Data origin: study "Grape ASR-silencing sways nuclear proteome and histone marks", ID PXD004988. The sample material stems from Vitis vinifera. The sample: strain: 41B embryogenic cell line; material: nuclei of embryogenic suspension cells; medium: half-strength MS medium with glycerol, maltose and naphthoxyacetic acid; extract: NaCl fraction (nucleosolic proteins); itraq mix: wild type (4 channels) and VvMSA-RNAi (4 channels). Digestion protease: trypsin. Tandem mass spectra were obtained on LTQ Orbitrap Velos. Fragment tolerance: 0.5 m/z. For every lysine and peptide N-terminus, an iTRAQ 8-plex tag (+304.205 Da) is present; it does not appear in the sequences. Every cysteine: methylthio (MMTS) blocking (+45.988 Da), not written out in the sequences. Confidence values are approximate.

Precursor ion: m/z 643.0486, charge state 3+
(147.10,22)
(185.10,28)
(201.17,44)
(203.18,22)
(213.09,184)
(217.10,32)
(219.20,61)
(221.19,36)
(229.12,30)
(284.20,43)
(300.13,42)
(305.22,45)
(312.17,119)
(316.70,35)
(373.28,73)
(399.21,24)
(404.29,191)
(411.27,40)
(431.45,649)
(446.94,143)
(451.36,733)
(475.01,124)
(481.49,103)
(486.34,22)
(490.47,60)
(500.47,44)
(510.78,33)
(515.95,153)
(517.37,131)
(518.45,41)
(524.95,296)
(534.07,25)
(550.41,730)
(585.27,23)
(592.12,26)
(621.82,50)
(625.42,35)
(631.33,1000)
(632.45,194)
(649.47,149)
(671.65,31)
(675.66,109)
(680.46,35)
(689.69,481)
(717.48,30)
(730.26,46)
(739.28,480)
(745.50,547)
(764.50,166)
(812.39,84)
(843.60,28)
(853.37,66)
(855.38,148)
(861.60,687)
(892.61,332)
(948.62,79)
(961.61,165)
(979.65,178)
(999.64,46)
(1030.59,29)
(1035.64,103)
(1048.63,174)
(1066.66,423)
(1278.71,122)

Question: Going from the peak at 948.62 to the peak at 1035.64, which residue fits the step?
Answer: The spacing comes out at 87.02. That corresponds to serine (S), residue mass 87.03.

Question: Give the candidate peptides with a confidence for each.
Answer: VIDLFSSPDVVK
Confidence: secure, 99%

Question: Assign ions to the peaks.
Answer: 451.36 is y1, 550.41 is y2, 861.60 is y5, 431.45 is y5^2+, 745.50 is b4, 689.69 is b10^2+, 739.28 is b11^2+, 1066.66 is b7, 892.61 is b5, 524.95 is b7-H2O^2+, 404.29 is b1, 979.65 is b6, 1048.63 is b7-H2O, 764.50 is y4, 961.61 is b6-H2O, 649.47 is y3, 446.94 is b5^2+, 517.37 is b2, 475.01 is y6^2+, 1278.71 is b9, 1035.64 is y7, 481.49 is b6-H2O^2+, 948.62 is y6, 490.47 is b6^2+, 680.46 is b10-H2O^2+, 717.48 is a4, 843.60 is y5-H2O, 592.12 is y8^2+, 534.07 is b7^2+

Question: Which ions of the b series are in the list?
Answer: b1, b2, b4, b5, b6, b7, b9, b10 and b11.

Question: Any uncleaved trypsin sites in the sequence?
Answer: It has none.

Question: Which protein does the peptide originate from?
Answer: Small ribosomal subunit protein uS10 (RPS20B_0, A0A438DIH2), residues 188 to 199; the same sequence is also encoded elsewhere (other genes: 3).

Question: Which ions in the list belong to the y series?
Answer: y1, y2, y3, y4, y5, y6, y7 and y8.